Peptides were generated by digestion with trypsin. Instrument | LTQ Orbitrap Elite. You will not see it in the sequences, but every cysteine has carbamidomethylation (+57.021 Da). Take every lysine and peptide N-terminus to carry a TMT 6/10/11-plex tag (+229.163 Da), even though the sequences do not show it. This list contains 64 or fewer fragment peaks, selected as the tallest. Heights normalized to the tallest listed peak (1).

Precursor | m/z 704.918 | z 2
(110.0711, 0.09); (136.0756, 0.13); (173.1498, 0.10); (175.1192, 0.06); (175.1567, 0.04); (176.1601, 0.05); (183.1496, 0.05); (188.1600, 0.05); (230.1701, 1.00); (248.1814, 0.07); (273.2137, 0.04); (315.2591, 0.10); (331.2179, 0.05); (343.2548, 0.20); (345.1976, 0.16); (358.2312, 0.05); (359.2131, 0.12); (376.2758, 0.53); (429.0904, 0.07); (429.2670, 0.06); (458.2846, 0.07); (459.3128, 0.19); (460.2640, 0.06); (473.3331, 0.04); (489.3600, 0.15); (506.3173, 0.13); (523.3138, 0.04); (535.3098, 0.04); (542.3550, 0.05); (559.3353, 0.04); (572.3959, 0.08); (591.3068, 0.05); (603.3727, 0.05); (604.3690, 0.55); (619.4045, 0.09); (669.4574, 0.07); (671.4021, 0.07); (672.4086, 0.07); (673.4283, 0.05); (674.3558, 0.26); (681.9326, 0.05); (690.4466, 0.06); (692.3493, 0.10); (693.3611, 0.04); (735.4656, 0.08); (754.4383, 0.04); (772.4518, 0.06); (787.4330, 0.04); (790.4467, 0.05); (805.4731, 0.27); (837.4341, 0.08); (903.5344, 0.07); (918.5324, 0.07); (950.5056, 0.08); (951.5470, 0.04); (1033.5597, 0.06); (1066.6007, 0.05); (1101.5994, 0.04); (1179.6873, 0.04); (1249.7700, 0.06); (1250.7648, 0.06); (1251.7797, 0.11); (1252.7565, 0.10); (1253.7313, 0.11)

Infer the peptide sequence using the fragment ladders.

The precursor m/z of 704.918 at charge 2+ translates to a neutral mass of 1407.821 Da.

y ions: C-terminus first, starting mass water plus a proton (19.018):
y1 376.2758: +357.2580 = K(+229.16)
y3 604.3690: +228.0932 = a gap that could be D + L/I, or E + V, or M + P, or N + N
y(n) 790.4467: +186.0777 = a gap that could be W, or A + D, or E + G
y(n) 903.5344: +113.0877 = L/I
y(n) 1066.6007: +163.0663 = Y
MH+ exceeds the last y ion by 342.23, corresponding to L/I with the terminal +229.16

Starting from a proton (1.007), the b series reads from the N-terminus:
b1 343.2548: +342.2475 = L/I with the terminal +229.16
b2 506.3173: +163.0625 = Y
b3 619.4045: +113.0872 = L/I
b4 690.4466: +71.0421 = A
b5 805.4731: +115.0265 = D
b7 1033.5597: +228.0866 = a gap that could be M + P, or N + N
Going from the last b ion to the whole peptide (MH+ minus water): 357.26 = K(+229.16)

Putting the steps together: LYLAD(228.0866 Da)K. This is not a full sequence. L is written for L/I.

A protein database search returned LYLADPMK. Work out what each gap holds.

228.0866 = PM (calculated 228.093)
Total: 1407.820 Da calculated, 1407.821 Da from the precursor.

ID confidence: 99%
Peak assignments: {"376.2758": "y1", "604.3690": "y3", "790.4467": "y5", "903.5344": "y6", "1066.6007": "y7", "343.2548": "b1", "506.3173": "b2", "619.4045": "b3", "690.4466": "b4", "805.4731": "b5", "1033.5597": "b7", "315.2591": "a1", "136.0756": "Imm-Y", "230.1701": "tag ion"}